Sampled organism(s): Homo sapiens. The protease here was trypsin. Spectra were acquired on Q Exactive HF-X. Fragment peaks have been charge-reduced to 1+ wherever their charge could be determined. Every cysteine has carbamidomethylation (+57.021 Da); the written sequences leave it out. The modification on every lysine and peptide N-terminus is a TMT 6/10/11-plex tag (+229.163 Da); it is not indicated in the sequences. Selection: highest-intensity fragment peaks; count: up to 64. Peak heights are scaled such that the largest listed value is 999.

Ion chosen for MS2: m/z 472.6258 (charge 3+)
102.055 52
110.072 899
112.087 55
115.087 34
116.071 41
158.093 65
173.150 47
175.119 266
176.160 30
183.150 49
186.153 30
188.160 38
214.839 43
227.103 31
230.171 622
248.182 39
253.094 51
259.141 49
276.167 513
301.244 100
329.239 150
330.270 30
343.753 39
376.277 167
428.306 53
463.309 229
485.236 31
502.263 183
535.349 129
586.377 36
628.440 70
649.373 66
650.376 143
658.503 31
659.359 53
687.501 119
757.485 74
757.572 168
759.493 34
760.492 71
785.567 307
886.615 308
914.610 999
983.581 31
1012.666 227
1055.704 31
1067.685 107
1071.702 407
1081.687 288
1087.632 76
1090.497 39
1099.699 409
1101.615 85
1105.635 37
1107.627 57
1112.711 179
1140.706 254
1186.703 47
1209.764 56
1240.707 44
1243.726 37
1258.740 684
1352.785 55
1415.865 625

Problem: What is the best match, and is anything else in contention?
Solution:
#1 VVKEPETR [almost certain]

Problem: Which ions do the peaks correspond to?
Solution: 914.61 b(4) | 1415.87 parent | 230.17 cleaved tag | 276.17 y(2) | 886.62 a(4) | 785.57 b(3) | 175.12 y(1) | 1140.71 b(6) | 502.26 y(4) | 1112.71 a(6) | 757.57 a(3) | 329.24 b(1) | 301.24 a(1) | 1087.63 y(7) | 158.09 y(1)-NH3 | 112.09 imm R-NH3 | 428.31 b(2) | 102.06 imm E | 259.14 y(2)-NH3 | 586.38 VKE internal | 485.24 y(4)-NH3

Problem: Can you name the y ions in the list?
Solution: y1, y2, y4 and y7.

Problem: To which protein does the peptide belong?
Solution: Lysine-rich nucleolar protein 1 (KNOP1, Q1ED39), residues 21 to 28.

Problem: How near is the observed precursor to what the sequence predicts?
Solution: Theoretical m/z = 472.6256, thus error = +0.4 ppm.